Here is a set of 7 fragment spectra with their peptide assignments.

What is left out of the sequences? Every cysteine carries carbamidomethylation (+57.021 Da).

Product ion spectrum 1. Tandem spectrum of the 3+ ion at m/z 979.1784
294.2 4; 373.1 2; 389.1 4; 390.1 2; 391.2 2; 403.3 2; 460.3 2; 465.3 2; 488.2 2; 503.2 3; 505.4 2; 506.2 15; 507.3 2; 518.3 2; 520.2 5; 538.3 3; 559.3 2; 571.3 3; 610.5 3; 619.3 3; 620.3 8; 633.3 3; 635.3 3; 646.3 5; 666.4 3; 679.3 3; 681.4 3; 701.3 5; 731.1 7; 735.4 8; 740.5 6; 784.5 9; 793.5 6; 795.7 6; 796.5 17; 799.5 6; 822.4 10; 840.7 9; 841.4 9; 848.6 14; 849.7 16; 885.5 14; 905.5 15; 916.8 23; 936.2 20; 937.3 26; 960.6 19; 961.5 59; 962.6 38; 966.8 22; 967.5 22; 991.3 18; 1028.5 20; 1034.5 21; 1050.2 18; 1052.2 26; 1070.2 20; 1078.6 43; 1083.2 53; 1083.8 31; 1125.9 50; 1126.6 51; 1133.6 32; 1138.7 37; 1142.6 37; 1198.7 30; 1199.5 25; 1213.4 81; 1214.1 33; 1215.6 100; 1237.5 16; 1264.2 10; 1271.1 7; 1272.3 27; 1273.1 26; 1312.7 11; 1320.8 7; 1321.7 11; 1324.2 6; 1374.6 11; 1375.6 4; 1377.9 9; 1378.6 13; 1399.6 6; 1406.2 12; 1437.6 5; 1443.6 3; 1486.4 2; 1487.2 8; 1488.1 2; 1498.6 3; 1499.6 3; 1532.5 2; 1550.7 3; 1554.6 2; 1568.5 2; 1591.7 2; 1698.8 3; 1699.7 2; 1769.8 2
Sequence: K[Label:2H(4)]PTETQELVQQVLSLATQDSDNPDLR[Label:13C(6)]
Match probability: 0.95
Mods: a SILAC label on K1 and a heavy SILAC label on R26
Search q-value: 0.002
Protein: AP-1 complex subunit beta-1 (AP1B1, Q10567)
Location: 495-520
Measured neutral mass: 2934.513 Da
Labelled peaks: 294.2 y2 | 460.3 b4 | 506.2 y4 | 507.3 y4+i | 619.3 y11^2 | 620.3 y5 | 735.4 y6 | 784.5 b14-H2O^2 | 793.5 b14^2 | 822.4 y7 | 841.4 b15-NH3^2 or b15-H2O^2 | 885.5 b16^2 | 936.2 b17^2 | 937.3 y8 | 991.3 b18-H2O^2 | 1215.6 b22^2 | 1237.5 y11 | 1264.2 b23^2 | 1312.7 b24-H2O^2 | 1321.7 b24^2 | 1378.6 b25^2 | 1437.6 y13 | 1550.7 y14 | 1698.8 b15 | 1699.7 b15+i

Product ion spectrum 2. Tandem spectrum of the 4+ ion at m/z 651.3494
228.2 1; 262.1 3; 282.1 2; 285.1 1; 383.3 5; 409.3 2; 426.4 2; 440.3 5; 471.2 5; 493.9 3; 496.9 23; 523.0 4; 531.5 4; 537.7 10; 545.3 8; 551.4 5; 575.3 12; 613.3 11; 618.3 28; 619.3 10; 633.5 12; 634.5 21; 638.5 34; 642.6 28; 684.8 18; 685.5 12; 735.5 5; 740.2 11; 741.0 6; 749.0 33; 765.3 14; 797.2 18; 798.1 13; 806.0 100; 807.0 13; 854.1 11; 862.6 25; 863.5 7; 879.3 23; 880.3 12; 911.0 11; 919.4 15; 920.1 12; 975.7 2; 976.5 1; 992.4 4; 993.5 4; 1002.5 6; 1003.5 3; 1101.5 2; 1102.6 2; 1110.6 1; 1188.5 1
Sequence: HFGEFFNLNQTVQSTIEDIK[Label:2H(4)]VK[Label:2H(4)]
Match probability: 0.99
Mods: a SILAC label on K20 and a SILAC label on K22
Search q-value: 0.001
Protein: Interferon-induced GTP-binding protein Mx2 (MX2, P20592)
Location: 538-559
Measured neutral mass: 2601.368 Da
Labelled peaks: 285.1 b2 | 383.3 b6^2 | 440.3 b7^2 | 471.2 b4 | 496.9 b8^2 | 537.7 y14^3 | 575.3 y15^3 | 613.3 y16^3 | 618.3 b5 | 619.3 b5+i | 634.5 y11^2 | 684.8 y12^2 | 749.0 y13^2 | 765.3 b6 | 797.2 y14-H2O^2 | 806.0 y14^2 | 862.6 y15^2 | 879.3 b7 | 880.3 b7+i | 919.4 y16^2 | 992.4 b8

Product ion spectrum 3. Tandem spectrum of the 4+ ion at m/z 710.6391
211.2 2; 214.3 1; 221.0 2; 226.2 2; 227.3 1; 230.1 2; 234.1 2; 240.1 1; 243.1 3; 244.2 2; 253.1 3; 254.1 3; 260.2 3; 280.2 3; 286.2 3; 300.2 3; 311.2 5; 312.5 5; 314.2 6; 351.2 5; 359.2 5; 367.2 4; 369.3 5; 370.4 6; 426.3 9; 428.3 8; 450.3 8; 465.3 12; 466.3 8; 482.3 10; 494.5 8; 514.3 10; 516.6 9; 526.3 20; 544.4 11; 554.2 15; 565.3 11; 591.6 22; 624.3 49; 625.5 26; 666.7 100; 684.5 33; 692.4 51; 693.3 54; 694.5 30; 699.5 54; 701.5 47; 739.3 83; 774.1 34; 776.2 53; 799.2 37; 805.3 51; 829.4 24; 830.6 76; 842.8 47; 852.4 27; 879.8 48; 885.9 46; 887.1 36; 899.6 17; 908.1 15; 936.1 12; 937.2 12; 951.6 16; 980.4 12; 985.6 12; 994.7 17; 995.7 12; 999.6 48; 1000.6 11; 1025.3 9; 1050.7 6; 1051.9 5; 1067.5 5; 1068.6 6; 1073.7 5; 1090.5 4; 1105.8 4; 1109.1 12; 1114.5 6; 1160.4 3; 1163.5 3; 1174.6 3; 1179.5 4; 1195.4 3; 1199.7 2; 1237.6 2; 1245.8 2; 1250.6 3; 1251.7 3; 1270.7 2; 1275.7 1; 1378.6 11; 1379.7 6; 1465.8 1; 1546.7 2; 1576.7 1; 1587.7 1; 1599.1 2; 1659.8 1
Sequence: AAMEALVVEVTK[Label:13C(6)15N(2)]QPAIISQLDPVNER[Label:13C(6)15N(4)]
Match probability: 0.99
Mods: a heavy SILAC label on K12 and a heavy SILAC label on R26
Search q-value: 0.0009
Protein: ATP-dependent RNA helicase A (DHX9, Q08211)
Location: 1105-1130
Measured neutral mass: 2838.527 Da
Labelled peaks: 314.2 y2 | 370.4 y6^2 | 428.3 y3 | 624.3 y5 | 739.3 y6 | 774.1 b15^2 | 830.6 b16^2 | 852.4 y7 | 980.4 y8 | 985.6 b19-H2O^2 or a10 | 994.7 b19^2 | 1067.5 y9 | 1068.6 y19-H2O^2 | 1114.5 b11 | 1163.5 y10-NH3 | 1250.6 b12 | 1251.7 b12+i | 1378.6 b13 | 1379.7 b13+i | 1546.7 b15 | 1659.8 b16

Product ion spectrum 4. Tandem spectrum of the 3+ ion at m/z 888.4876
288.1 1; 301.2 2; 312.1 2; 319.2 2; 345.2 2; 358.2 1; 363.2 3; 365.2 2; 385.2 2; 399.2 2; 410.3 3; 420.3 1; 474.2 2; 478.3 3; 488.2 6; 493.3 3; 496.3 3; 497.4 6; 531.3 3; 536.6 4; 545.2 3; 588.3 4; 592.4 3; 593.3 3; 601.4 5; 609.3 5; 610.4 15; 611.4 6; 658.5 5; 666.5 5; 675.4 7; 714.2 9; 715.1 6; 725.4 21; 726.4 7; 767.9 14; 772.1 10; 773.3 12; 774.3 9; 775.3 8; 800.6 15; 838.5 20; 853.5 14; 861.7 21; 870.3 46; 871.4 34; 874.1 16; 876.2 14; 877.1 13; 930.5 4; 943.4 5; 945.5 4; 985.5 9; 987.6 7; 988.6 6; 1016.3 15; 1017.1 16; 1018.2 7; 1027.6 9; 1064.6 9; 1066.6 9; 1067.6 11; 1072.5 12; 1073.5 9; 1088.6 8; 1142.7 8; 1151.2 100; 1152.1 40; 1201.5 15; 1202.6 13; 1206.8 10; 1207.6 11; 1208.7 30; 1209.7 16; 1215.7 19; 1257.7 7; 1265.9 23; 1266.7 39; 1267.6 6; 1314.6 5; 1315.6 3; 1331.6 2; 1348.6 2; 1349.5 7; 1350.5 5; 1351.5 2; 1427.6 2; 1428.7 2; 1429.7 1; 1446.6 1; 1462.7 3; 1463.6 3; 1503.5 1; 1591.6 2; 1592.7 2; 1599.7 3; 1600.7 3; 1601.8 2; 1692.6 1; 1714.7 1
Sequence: K[Label:2H(4)]TEPATGFIDGDLIESFLDISR[Label:13C(6)]PK[Label:2H(4)]
Match probability: 0.99
Mods: a SILAC label on K1, a heavy SILAC label on R22 and a SILAC label on K24
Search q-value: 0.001
Protein: DNA damage-binding protein 1 (DDB1, Q16531)
Location: 1081-1104
Measured neutral mass: 2662.441 Da
Labelled peaks: 410.3 y3 | 493.3 y8^2 | 497.4 y4 | 531.3 b5 | 592.4 y5-H2O | 601.4 y10^2 | 610.4 y5 | 611.4 y5+i | 666.5 b13-H2O^2 | 675.4 b13^2 | 714.2 y12^2 | 725.4 y6 | 726.4 y6+i | 767.9 y21^3 | 772.1 y13^2 | 800.6 y14^2 | 838.5 y7 | 985.5 y8 | 1016.3 y18^2 | 1027.6 b19^2 | 1064.6 b10 | 1072.5 y9 | 1073.5 y9+i | 1151.2 y21^2 | 1201.5 y10 | 1202.6 y10+i | 1206.8 y22-H2O^2 | 1208.7 b22^2 | 1215.7 y22^2 | 1265.9 y23^2 | 1314.6 y11 | 1315.6 y11+i | 1349.5 b13 | 1350.5 b13+i | 1462.7 b14 | 1463.6 b14+i

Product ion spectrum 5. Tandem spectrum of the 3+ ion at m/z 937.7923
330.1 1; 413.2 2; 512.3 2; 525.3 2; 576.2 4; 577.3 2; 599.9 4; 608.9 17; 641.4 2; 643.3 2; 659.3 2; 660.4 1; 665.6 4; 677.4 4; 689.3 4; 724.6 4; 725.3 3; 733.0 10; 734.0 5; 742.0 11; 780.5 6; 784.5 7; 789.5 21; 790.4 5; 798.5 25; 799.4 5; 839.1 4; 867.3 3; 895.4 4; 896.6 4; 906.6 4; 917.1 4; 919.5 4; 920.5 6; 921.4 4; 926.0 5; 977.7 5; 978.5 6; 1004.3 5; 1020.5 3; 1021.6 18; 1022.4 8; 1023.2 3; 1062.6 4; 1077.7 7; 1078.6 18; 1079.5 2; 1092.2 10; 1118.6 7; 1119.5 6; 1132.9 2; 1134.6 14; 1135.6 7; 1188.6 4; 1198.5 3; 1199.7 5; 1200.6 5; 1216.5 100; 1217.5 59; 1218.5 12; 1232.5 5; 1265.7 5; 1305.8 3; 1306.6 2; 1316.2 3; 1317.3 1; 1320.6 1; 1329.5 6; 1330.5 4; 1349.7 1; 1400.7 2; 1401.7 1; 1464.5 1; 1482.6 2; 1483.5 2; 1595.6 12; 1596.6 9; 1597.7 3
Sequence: GTK[Label:2H(4)]QEEFESIEEALPDTDVLYMTR[Label:13C(6)]
Match probability: 0.99
Mods: a SILAC label on K3 and a heavy SILAC label on R24
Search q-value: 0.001
Protein: Multifunctional protein CAD (CAD, P27708)
Location: 2123-2146
Measured neutral mass: 2810.355 Da
Labelled peaks: 576.2 y4 | 577.3 y4+i | 608.9 y10^2 | 677.4 b6 | 689.3 y5 | 733.0 b13-H2O^2 | 742.0 b13^2 | 789.5 b14-H2O^2 | 798.5 b14^2 | 1004.3 y8 | 1118.6 b20^2 | 1198.5 y10-H2O | 1216.5 y10 | 1217.5 y10+i | 1316.2 b23^2 | 1329.5 y11 | 1330.5 y11+i | 1400.7 y12 | 1401.7 y12+i | 1482.6 b13 | 1483.5 b13+i | 1595.6 b14 | 1596.6 b14+i

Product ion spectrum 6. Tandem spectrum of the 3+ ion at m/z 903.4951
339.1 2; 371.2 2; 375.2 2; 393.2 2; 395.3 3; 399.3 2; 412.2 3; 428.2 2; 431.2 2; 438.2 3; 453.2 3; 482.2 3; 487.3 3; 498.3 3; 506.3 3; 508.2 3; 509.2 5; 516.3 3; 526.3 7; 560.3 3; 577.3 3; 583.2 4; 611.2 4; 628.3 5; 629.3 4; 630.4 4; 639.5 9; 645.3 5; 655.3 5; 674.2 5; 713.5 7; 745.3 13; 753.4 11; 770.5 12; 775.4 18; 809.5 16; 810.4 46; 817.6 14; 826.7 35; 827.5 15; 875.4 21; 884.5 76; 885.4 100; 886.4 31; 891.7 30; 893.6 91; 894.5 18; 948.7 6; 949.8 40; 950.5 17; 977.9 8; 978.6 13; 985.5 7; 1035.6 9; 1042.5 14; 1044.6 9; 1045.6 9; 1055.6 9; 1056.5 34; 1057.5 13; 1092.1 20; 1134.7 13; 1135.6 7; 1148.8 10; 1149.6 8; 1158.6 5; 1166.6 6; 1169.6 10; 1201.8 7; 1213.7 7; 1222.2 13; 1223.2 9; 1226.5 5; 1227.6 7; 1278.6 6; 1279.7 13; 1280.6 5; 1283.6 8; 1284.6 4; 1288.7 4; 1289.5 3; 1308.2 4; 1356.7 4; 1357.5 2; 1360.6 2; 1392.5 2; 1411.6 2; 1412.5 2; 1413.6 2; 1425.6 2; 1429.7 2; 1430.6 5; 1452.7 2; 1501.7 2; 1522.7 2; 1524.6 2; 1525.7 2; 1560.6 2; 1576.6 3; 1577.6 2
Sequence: K[Label:2H(4)]QK[Label:2H(4)]VEGTEPTTAFNLFVGNLNFNK[Label:2H(4)]
Match probability: 0.99
Mods: a SILAC label on K1, a SILAC label on K3 and a SILAC label on K24
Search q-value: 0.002
Protein: Nucleolin (NCL, P19338)
Location: 295-318
Measured neutral mass: 2707.463 Da
Labelled peaks: 393.2 b3 | 395.3 y3-NH3 | 412.2 y3 | 509.2 y4-NH3 | 526.3 y4 | 639.5 y5 | 713.5 b13^2 | 753.4 y6 | 770.5 b14^2 | 810.4 y7 | 826.7 b15^2 | 891.7 b16-H2O^2 or y8-H2O | 949.8 b17^2 | 978.6 b18^2 | 1035.6 b19^2 or y19-H2O^2 | 1044.6 y19^2 | 1056.5 y9 | 1057.5 y9+i | 1092.1 b20^2 | 1158.6 y21^2 | 1169.6 y10 | 1278.6 b12 | 1279.7 b23^2 or y23-H2O^2 | 1283.6 y11 | 1284.6 y11+i | 1288.7 y23^2 | 1430.6 y12 | 1501.7 y13

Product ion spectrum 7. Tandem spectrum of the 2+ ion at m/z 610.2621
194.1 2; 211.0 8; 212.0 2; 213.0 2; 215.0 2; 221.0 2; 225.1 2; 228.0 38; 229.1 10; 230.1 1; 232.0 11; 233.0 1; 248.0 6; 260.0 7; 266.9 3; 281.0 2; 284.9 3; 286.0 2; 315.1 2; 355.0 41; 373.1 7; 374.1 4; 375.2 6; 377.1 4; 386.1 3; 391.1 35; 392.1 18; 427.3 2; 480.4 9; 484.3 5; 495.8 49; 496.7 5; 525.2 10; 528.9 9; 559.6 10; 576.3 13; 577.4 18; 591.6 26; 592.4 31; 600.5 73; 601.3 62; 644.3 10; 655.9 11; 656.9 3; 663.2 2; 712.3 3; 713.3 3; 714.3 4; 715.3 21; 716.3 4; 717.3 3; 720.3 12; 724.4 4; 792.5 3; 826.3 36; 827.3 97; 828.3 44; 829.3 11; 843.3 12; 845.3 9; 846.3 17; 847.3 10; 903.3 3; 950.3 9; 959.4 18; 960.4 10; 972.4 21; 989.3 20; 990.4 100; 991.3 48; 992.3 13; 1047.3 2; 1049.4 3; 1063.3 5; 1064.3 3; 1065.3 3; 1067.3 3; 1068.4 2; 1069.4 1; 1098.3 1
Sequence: SCEQACESLK[Label:13C(6)15N(2)]
Match probability: 0.99
Mods: a heavy SILAC label on K10
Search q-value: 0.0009
Protein: Probable helicase with zinc finger domain (HELZ, P42694)
Location: 9-18
Measured neutral mass: 1218.510 Da
Labelled peaks: 248.0 b2 | 355.0 y3 | 377.1 b3 | 484.3 y4 | 644.3 y5 | 715.3 y6 | 716.3 y6+i | 826.3 y7-NH3 | 843.3 y7 | 972.4 y8 | 1047.3 b9-H2O | 1065.3 b9

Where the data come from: Sample: Homo sapiens. The study searches for cellular proteins that bind the interferon-induced antiviral protein MX2 in human 293T cells. Tagged MX2, MX1, the MX2 R11-13A mutant, GFP or GFP fused to the MX2 amino-terminal domain, or empty vector were over-expressed in cells labelled by 3-plex SILAC, affinity purified, pooled and compared by binding protein ratios. Proteolytic enzyme: trypsin. Mass spectrometer used: LTQ Orbitrap Velos. Low-resolution MS/MS; allow 0.5 m/z on fragment masses.